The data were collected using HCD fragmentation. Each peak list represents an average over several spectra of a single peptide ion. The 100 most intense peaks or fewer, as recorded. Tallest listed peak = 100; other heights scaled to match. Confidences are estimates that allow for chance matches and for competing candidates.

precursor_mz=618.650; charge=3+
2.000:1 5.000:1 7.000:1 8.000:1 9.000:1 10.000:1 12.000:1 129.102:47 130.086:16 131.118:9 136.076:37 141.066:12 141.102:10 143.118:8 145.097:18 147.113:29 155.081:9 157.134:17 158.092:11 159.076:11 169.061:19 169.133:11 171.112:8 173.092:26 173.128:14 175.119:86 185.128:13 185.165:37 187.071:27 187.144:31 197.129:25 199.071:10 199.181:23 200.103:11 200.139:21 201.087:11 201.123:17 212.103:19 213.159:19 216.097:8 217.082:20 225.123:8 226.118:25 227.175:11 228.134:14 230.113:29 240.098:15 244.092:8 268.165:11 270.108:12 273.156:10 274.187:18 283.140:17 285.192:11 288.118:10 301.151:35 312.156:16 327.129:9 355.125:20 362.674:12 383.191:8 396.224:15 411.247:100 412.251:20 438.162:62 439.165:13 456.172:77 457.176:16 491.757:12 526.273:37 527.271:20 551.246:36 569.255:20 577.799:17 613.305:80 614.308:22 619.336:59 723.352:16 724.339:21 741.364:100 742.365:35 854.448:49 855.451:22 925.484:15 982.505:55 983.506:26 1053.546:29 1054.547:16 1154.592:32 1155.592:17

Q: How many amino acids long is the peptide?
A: It has 18 residues.

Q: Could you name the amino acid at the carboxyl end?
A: Residue: arginine (R).

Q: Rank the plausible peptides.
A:
1) EGADTLITAGAIQSN[Deamidated]HVR, confident

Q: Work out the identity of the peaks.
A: internal TA-CO at 145.097 | internal TA-H2O at 155.081 | internal AI-CO at 157.134 | y(1)-NH3 at 158.092 | a(2) at 159.076 | b(2)-H2O at 169.061 | internal TA at 173.092 | y(1) at 175.119 | internal AI at 185.128 | b(2) at 187.071 | internal DT-H2O at 199.071 | internal LI-CO at 199.181 | internal AGA at 200.103 | internal QS at 216.097 | internal DT at 217.082 | internal LI at 227.175 | a(3) at 230.113 | b(3)-H2O at 240.098 | internal GAD at 244.092 | internal ADT-H2O at 270.108 | y(2) at 274.187 | internal ADT at 288.118 | internal TAGA at 301.151 | b(4)-H2O at 355.125 | y(6)-NH3++ at 362.674 | y(3) at 411.247 | y(3) isotope at 412.251 | b(5)-H2O at 456.172 | b(5)-H2O isotope at 457.176 | y(9)++ at 491.757 | y(4) at 526.273 | y(4) isotope at 527.271 | b(6)-H2O at 569.255 | y(11)++ at 577.799 | y(5) at 613.305 | y(5) isotope at 614.308 | y(6)-H2O at 723.352 | y(6)-NH3 at 724.339 | y(6) at 741.364 | y(6) isotope at 742.365 | y(7) at 854.448 | y(7) isotope at 855.451 | y(8) at 925.484 | y(9) at 982.505 | y(9) isotope at 983.506 | y(10) at 1053.546 | y(10) isotope at 1054.547 | y(11) at 1154.592 | y(11) isotope at 1155.592